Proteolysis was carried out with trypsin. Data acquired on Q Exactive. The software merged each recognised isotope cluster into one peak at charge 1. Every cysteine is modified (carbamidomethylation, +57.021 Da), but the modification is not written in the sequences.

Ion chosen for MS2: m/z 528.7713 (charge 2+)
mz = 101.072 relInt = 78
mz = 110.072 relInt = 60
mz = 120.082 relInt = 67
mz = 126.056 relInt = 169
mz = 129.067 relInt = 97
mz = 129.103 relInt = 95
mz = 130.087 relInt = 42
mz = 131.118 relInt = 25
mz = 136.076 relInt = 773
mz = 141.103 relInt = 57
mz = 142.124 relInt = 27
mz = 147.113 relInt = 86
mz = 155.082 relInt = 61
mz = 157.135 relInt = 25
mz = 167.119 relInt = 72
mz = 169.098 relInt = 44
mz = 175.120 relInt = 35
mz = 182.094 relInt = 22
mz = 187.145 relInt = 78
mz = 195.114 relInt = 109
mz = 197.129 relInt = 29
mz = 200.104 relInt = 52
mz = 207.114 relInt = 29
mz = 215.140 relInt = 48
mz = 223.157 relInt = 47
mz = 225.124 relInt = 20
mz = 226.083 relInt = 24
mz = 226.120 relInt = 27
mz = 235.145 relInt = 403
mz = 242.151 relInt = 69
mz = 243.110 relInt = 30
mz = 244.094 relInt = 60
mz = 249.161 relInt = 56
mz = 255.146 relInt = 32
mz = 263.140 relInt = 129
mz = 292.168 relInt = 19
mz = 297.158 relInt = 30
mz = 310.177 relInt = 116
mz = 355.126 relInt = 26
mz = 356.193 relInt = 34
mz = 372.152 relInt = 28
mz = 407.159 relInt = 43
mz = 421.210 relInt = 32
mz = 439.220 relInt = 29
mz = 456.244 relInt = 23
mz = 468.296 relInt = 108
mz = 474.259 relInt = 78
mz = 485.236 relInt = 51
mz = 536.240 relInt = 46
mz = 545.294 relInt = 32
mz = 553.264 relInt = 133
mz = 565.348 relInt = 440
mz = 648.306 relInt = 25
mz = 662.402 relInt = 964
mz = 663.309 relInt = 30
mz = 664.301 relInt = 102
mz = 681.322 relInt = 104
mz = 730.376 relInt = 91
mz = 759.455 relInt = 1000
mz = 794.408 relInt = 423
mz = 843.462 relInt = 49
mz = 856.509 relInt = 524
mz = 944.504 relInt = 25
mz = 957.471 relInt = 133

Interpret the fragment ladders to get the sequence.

The precursor is at m/z 528.7713, its charge is 2+, and its neutral mass is 1055.528 Da.

Start at 19.018 (water plus a proton) and follow the y series from the C-terminus:
y1 147.113: +128.095 = K
y2 310.177: +163.064 = Y
y3 439.220: +129.043 = E
y4 553.264: +114.044 = N
y5 681.322: +128.058 = Q
y6 794.408: +113.086 = L/I
y7 957.471: +163.063 = Y
Whole peptide (MH+) minus the last y ion: 99.06 = V

The matched peptide reads VYLQNEYK and has a calculated mass of 1055.529 Da. The masses do not tell L from I, so that choice is not read from the ladders.

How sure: 0.99
Fragment assignments: imm(Q) (101.072); y1-H2O (129.103); y1-NH3 (130.087); imm(Y) (136.076); y1 (147.113); a2 (235.145); b2 (263.140); y2-H2O (292.168); y2 (310.177); internal LQN (356.193); internal QNE (372.152); internal NEY (407.159); y3-H2O (421.210); y3 (439.220); internal LQNE (485.236); y4-NH3 (536.240); y4 (553.264); y5-H2O (663.309); y5-NH3 (664.301); y5 (681.322); y6 (794.408); y7 (957.471)